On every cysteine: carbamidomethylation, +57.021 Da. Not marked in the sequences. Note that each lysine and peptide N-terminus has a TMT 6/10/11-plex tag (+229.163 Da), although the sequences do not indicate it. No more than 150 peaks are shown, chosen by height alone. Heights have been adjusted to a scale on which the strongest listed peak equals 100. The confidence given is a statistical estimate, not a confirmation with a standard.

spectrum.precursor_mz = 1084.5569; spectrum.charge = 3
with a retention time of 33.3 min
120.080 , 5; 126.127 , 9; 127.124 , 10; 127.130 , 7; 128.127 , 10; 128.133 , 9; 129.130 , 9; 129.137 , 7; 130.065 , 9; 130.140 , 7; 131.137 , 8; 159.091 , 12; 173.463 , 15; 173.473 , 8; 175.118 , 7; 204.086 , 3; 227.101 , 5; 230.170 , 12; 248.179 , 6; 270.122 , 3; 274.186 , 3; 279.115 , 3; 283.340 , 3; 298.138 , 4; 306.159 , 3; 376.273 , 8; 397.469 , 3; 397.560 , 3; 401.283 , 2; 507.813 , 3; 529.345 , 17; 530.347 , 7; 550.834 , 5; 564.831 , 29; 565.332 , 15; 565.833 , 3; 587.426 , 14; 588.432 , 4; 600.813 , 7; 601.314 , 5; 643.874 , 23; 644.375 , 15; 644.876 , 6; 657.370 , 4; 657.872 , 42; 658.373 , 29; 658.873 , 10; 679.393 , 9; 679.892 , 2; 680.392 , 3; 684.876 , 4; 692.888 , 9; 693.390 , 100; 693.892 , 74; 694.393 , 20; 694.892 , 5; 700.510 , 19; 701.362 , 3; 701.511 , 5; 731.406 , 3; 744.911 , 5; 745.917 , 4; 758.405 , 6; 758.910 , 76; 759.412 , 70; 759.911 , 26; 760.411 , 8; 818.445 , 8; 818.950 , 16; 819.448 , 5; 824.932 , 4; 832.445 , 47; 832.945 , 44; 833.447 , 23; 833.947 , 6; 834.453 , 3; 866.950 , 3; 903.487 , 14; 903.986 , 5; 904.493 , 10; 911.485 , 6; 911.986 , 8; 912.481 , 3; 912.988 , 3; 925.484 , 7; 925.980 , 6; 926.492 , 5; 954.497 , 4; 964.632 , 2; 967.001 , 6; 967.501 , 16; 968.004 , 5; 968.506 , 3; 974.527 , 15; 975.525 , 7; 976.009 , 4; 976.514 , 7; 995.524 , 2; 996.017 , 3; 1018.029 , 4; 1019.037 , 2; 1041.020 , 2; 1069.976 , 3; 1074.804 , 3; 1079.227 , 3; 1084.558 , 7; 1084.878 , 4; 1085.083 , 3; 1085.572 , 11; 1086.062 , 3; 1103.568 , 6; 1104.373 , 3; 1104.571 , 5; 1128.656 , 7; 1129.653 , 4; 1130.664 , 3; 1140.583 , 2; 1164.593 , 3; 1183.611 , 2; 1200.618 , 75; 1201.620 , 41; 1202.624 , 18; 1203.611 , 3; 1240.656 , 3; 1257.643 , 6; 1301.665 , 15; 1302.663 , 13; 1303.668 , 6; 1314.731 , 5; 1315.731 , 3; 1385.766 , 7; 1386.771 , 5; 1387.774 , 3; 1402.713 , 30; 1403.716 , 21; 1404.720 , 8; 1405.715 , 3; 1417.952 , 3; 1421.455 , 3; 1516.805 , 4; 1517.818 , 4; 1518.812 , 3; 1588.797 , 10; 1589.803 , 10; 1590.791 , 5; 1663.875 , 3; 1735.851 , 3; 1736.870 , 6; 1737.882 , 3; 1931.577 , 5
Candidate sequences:
- KLPGCNWAMFWTTPEAATSDQLLR (confidence 99%)
Molecular formula: C141[13C]8H229N35[15N]2O40S2
Monoisotopic mass: 3250.6673 Da
Precursor error: -5.7 ppm
Explained intensity: 77%
Source protein: Amino-acid acetyltransferase, mitochondrial (CTHT_0032970, G0S5H4)
Residues: 577-600
Species: Chaetomium thermophilum
Precursor neutral mass: 3250.649 Da
Annotated peaks:
m/z 693.390: b8++
m/z 758.910: b9++
m/z 1200.618: y11
m/z 693.892: b8++ isotope
m/z 759.412: b9++ isotope
m/z 832.445: y7
m/z 657.872: b7++
m/z 1201.620: y11 isotope
m/z 1402.713: y13
m/z 658.373: b7++ isotope
m/z 564.831: b6++
m/z 759.911: b9++ 2nd isotope
m/z 833.447: y7 isotope
m/z 1403.716: y13 isotope
m/z 694.393: b8++ 2nd isotope
m/z 700.510: b2
m/z 1202.624: y11 2nd isotope
m/z 529.345: y4
m/z 967.501: b12-NH3++
m/z 1301.665: y12
m/z 565.332: b6++ isotope
m/z 974.527: y9
m/z 903.487: y8
m/z 587.426: b1
m/z 1302.663: y12 isotope
m/z 230.170: cleaved tag
m/z 159.091: W immonium
m/z 658.873: b7++ 2nd isotope
m/z 1589.803: y14 isotope
m/z 904.493: y8 isotope
m/z 128.127: reporter
m/z 127.124: reporter
m/z 1588.797: y14
m/z 128.133: reporter
m/z 129.130: reporter
m/z 126.127: reporter
m/z 760.411: b9++ 3rd isotope
m/z 131.137: reporter
m/z 1404.720: y13 2nd isotope
m/z 600.813: y11++
m/z 1128.656: b6
m/z 1084.558: precursor+++
m/z 129.137: reporter
m/z 530.347: y4 isotope
m/z 976.514: b12++ isotope
m/z 975.525: y9 isotope
m/z 925.484: b11++
m/z 127.130: reporter
m/z 175.118: y1
m/z 1385.766: b8
m/z 130.140: reporter
m/z 925.980: b11++ isotope
m/z 967.001: b12-H2O++
m/z 1103.568: y10
m/z 1303.668: y12 2nd isotope
m/z 120.080: F immonium
m/z 227.101: int PE
m/z 694.892: b8++ 3rd isotope
m/z 601.314: y11++ isotope
m/z 1104.571: y10 isotope
m/z 968.004: b12-NH3++ isotope
m/z 1386.771: b8 isotope
m/z 701.511: b2 isotope
m/z 1314.731: b7
m/z 1516.805: b9
m/z 298.138: int PEA
m/z 1129.653: b6 isotope
m/z 1517.818: b9 isotope
m/z 684.876: b8-NH3++
m/z 976.009: b12++
m/z 588.432: b1 isotope
m/z 968.506: b12-NH3++ 2nd isotope
m/z 565.833: b6++ 2nd isotope
m/z 507.813: b5++
m/z 1663.875: b10
m/z 731.406: y6
m/z 1735.851: y15
m/z 1130.664: b6 2nd isotope
m/z 279.115: int MF
m/z 834.453: y7 2nd isotope
m/z 1315.731: b7 isotope
m/z 1405.715: y13 3rd isotope
m/z 1387.774: b8 2nd isotope
m/z 1518.812: b9 2nd isotope
m/z 401.283: y3

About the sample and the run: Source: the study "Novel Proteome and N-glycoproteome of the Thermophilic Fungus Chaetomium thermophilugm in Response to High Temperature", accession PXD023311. This sample is of Thermochaetoides thermophila origin. The sample: strain: CGMCC 3.17990; material: mycelium; medium: CCM medium; time: 3 days growth; temperature: 30, 50 and 55 °C mixed in one TMT set; fraction: 7. Protease used: trypsin. The peptide ions were fragmented by HCD; the mass spectrometer was Q Exactive Plus.